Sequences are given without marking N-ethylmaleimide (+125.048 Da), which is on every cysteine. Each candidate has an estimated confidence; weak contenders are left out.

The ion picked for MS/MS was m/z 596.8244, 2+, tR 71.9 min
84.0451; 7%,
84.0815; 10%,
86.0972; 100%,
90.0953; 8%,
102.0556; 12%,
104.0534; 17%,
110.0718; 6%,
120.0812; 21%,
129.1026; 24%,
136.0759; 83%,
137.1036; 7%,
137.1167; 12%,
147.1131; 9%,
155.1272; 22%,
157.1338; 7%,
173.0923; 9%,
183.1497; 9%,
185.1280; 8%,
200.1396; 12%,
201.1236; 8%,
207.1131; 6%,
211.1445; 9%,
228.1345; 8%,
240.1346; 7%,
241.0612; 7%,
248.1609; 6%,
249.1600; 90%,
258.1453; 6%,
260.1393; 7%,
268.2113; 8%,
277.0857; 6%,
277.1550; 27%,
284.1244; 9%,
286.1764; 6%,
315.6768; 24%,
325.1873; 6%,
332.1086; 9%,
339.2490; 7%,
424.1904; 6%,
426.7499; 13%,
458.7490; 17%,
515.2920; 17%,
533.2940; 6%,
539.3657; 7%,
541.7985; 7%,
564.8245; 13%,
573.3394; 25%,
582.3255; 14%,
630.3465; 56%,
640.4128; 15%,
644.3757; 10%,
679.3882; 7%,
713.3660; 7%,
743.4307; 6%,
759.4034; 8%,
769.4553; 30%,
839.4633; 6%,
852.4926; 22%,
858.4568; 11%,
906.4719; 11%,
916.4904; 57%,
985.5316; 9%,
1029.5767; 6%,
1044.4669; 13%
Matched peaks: 155.1272 -> y1 +K(+8); 268.2113 -> y2 +I; 339.2490 -> y3 +A; 539.3657 -> y5 +SL; 640.4128 -> y6 +T; 769.4553 -> y7 +E; 916.4904 -> y8 +M(ox); 458.7490 -> y8^2+; 1029.5767 -> y9 +L; 515.2920 -> y9^2+; 277.1550 -> b2 +YL; 424.1904 -> b3 +M(ox); 137.1167 -> y1-H2O; 852.4926 -> y8-CH4SO; 426.7499 -> y8-CH4SO^2+; 249.1600 -> a2; 564.8245 -> prec-CH4SO^2+; 157.1338 -> internal LA-CO; 185.1280 -> internal LA; 201.1236 -> internal SL; 277.0857 -> internal M(ox)E; 84.0451 -> immonium E-H2O; 86.0972 -> immonium L/I; 102.0556 -> immonium E; 104.0534 -> immonium M; 136.0759 -> immonium Y
Top candidate: YLM(ox)ETSLAIK(+8) (prob. 0.99)
Monoisotopic mass: 1191.6301 Da
Precursor mass error: +3.5 ppm
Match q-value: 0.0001
Order not shown by the fragments: S6-L7

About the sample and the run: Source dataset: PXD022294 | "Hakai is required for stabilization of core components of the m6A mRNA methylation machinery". The sample under study is from Drosophila melanogaster. Experimental condition: strain: S2R+; material: cells; silac mix: Hakai knockdown (heavy) vs lacZ control knockdown (light), forward. Digestion protease: trypsin. The fragmentation method was HCD, and the measurements were made on Q Exactive Plus.